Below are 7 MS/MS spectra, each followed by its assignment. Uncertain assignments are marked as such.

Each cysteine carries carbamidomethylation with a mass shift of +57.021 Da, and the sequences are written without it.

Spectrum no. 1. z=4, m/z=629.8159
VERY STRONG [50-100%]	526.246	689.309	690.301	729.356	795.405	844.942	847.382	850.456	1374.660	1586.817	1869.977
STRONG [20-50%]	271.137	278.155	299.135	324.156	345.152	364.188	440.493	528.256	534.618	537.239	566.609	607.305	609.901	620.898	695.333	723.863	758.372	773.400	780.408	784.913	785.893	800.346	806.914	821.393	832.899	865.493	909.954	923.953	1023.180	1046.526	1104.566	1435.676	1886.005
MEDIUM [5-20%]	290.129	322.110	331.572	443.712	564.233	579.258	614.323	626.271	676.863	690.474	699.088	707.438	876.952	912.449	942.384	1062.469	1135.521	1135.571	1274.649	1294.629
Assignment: AKNPWPNVDAHSGVLLQYYGMR (uncertain, 60%) or something else (uncertain, 40%)
Labelled peaks:
- 526.25: y4
- 689.31: y5 +Y
- 1374.66: b13
- 1586.82: b15 +VL
- 850.46: b16++ +L
- 800.35: y6-NH3
- 784.91: b15-H2O++

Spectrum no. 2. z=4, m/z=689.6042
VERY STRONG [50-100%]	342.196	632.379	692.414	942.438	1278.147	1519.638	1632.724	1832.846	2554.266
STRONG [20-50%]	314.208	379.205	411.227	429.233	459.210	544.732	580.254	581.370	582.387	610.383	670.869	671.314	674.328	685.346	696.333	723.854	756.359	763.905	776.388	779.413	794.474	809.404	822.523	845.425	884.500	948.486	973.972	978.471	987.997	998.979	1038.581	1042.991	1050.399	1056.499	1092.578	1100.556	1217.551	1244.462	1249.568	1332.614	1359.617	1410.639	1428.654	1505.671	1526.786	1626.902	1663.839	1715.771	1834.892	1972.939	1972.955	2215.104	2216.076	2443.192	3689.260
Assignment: SILDLLQHGDHADGSSADTLQHLIAK (probable, 90%)
Intensity explained: 28%; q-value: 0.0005; Protein's organism: Mus musculus; Order not shown by the fragments: S1-I2, L5-Q7, H8-D10, A12-D13, G14-A17, L20-Q21, H22-K26
Labelled peaks:
- 581.37: y5
- 822.52: y7 +LQ
- 1038.58: y9 +DT
- 670.87: y13++
- 1526.79: y15 +AD
- 763.91: y15++
- 1663.84: y16 +H
- 1972.96: y19 +HGD
- 776.39: y22+++ +LLQ
- 1278.15: y24++ +LD
- 314.21: b3 +SIL
- 429.23: b4 +D
- 1092.58: b10
- 1832.85: b18
- 692.41: y6-NH3
- 978.47: y19-NH3++
- 411.23: b4-H2O
- 685.35: parent-NH3++++

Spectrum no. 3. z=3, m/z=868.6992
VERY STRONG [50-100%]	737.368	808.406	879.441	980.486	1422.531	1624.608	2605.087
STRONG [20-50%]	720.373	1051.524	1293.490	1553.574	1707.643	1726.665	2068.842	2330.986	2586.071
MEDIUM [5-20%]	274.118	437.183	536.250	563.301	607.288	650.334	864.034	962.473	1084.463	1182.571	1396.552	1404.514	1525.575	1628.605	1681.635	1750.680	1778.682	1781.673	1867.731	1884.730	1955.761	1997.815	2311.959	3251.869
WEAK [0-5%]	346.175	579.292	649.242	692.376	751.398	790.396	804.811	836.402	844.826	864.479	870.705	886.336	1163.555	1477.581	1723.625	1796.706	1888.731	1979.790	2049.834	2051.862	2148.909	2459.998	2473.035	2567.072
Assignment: ICGSGLNSDMM(+15.99)ENNKEEGASTSEK (outside chance, 30%) or ICGSGLNSDM(+15.99)MENNKEEGASTSEK (outside chance, 25%) or something else (uncertain, 45%)
Labelled peaks, assuming the first:
- 2330.99: y22
- 274.12: b2 +IC
- 1796.71: b16
- 1884.73: y17-H2O
- 2473.04: y23-H2O
- 1293.49: b12-H2O
- 1778.68: b16-H2O

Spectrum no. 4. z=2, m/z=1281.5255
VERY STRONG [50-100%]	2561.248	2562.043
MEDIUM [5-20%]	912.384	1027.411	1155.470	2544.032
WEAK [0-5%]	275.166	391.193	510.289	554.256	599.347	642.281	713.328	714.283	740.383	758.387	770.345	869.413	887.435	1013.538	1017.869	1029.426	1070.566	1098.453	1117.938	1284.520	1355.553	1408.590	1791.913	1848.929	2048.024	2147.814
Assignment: EVVSLTEECCAEGADPTCYDTR (secure, 99%)
Intensity explained: 49%; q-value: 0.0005; Protein's organism: Mus musculus; Order not shown by the fragments: E1-V3, T6-E7, P16-T17, D20-R22
Labelled peaks:
- 391.19: y3 +DTR
- 554.26: y4 +Y
- 714.28: y5 +C
- 912.38: y7 +PT
- 1027.41: y8 +D
- 1098.45: y9 +A
- 1155.47: y10 +G
- 1284.52: y11 +E
- 1355.55: y12 +A
- 1017.87: y17++
- 2147.81: y18 +L
- 1117.94: y19++ +S
- 758.39: b7
- 887.44: b8 +E
- 510.29: b5-H2O
- 740.38: b7-H2O
- 869.41: b8-H2O
- 2562.04: parent

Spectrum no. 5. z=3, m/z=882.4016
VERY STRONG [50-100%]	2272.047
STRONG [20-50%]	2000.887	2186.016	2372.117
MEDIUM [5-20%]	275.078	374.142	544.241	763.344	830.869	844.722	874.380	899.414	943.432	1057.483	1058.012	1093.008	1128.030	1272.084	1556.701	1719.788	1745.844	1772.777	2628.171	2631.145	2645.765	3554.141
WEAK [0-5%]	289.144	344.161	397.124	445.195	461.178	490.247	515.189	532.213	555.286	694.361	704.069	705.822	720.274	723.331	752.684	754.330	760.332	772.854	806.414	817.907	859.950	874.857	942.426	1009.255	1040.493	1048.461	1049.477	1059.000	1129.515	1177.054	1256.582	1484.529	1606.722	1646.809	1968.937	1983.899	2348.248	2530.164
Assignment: NCVSALDLSEHYQEVHTEQETR (secure, 99%)
Intensity explained: 48%; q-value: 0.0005; Protein's organism: Mus musculus; Order not shown by the fragments: N1-C2, S9-E10, H11-Y12, Q13-H16, E18-R22
Labelled peaks:
- 763.34: y6
- 1256.58: y10
- 1556.70: y12 +HY
- 1772.78: y14 +SE
- 943.43: y15++ +L
- 2000.89: y16 +D
- 1057.48: y17++ +L
- 1093.01: y18++ +A
- 2272.05: y19 +S
- 275.08: b2 +NC
- 374.14: b3 +V
- 461.18: b4 +S
- 532.21: b5 +A
- 760.33: b7 +LD
- 1983.90: b17
- 1128.03: y19-NH3++
- 1177.05: y20-H2O++
- 515.19: b5-NH3
- 942.43: b9-H2O
- 1048.46: b18-NH3++

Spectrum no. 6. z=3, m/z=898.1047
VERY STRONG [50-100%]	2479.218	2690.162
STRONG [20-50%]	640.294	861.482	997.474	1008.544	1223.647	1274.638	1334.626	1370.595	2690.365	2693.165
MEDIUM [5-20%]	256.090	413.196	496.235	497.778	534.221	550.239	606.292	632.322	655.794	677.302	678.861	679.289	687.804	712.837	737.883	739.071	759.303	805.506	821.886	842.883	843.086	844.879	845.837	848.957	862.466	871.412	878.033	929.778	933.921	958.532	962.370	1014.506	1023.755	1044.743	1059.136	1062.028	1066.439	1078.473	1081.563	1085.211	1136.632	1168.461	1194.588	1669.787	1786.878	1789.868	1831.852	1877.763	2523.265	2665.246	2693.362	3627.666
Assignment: SVM(+15.99)DKEYEVLCVSQFTLQCVLK (uncertain, 60%) or something else (uncertain, 40%)
Labelled peaks:
- 861.48: y7
- 1008.54: y8 +F
- 1136.63: y9 +Q
- 1223.65: y10 +S
- 1370.60: b11
- 842.88: b14++ +VSQ
- 1831.85: b15 +F
- 677.30: b11-NH3++

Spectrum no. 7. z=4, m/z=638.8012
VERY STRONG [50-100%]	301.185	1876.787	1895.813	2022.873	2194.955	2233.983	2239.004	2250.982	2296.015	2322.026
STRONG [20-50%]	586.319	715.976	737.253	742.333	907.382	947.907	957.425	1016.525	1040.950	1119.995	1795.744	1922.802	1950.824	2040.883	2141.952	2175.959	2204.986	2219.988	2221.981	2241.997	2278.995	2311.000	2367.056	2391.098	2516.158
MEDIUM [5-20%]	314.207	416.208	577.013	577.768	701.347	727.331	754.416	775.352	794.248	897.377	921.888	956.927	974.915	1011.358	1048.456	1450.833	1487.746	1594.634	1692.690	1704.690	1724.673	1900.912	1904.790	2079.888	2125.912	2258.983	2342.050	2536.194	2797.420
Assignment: TVLSANADHM(+15.99)AQIEGLM(+15.99)DDVDFK (uncertain, 60%) or something else (uncertain, 40%)
Labelled peaks:
- 1895.81: y16
- 1040.95: y18++ +NA
- 1120.00: y20++ +SA
- 314.21: b3 +TVL
- 586.32: b6 +SAN
- 2258.98: b21
- 974.92: y17-H2O++
- 956.93: b18-NH3++
- 2342.05: b22-CH4SO

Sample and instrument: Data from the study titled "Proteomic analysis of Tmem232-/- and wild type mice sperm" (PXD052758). Sample organism: Mus musculus. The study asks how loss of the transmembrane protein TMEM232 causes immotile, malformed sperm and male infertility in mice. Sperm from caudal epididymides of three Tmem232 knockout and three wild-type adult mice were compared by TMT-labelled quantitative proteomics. Digested with trypsin. These spectra were measured on timsTOF Pro. Processing: isotope clusters collapsed and converted to charge 1; other peaks left as measured.